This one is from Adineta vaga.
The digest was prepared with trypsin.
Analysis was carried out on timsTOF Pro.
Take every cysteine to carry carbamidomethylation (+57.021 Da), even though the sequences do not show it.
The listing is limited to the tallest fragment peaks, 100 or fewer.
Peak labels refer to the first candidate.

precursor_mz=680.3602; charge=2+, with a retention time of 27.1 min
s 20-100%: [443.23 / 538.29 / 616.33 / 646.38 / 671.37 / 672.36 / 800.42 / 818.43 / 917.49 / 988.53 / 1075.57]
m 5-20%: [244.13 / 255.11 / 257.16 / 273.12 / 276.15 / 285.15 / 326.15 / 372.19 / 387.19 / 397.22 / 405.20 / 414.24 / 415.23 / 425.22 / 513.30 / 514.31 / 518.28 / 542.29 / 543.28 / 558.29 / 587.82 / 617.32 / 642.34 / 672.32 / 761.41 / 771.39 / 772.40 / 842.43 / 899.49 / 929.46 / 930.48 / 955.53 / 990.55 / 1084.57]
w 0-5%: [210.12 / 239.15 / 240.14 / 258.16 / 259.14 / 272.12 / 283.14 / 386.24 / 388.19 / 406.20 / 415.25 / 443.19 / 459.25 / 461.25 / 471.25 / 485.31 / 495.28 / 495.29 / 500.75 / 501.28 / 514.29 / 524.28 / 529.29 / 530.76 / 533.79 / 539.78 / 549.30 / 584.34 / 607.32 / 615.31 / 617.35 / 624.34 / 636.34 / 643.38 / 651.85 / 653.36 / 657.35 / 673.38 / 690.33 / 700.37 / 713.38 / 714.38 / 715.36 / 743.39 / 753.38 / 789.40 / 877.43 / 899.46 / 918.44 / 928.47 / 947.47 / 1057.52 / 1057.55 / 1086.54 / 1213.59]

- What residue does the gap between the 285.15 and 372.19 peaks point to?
  The peaks are 87.04 apart, matching serine (S) with residue mass 87.03.

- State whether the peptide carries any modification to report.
  The answer is no.

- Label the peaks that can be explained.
  - 244.13: int(DK)
- 257.16: a4
- 272.12: int(VGD)
- 276.15: y2
- 285.15: b4
- 372.19: b5
- 387.19: y3-H2O
- 405.20: y3
- 414.24: int(GDKI)
- 415.23: a6
- 425.22: b6-H2O
- 443.23: b6
- 459.25: y8^2
- 518.28: y4
- 524.28: b7-H2O
- 529.29: y10-H2O^2
- 533.79: b12-H2O^2
- 538.29: y10^2
- 542.29: b7
- 587.82: y11^2
- 607.32: y12-H2O^2
- 616.33: y12^2
- 646.38: y5
- 651.85: y13^2
- 743.39: y6-H2O
- 761.41: y6
- 800.42: y7-H2O
- 818.43: y7
- 842.43: b10
- 899.49: y8-H2O
- 917.49: y8
- 955.53: b11
- 988.53: y9
- 1057.55: y10-H2O
- 1075.57: y10
- 1084.57: b12
- 1213.59: b13

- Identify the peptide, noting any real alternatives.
    GAGVSAVGDKIEEK	almost certain

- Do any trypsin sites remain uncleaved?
  The chain stayed uncut after K10, which makes 1.

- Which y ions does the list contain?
  y2, y3, y4, y5, y6, y7, y8, y9, y10, y11, y12 and y13.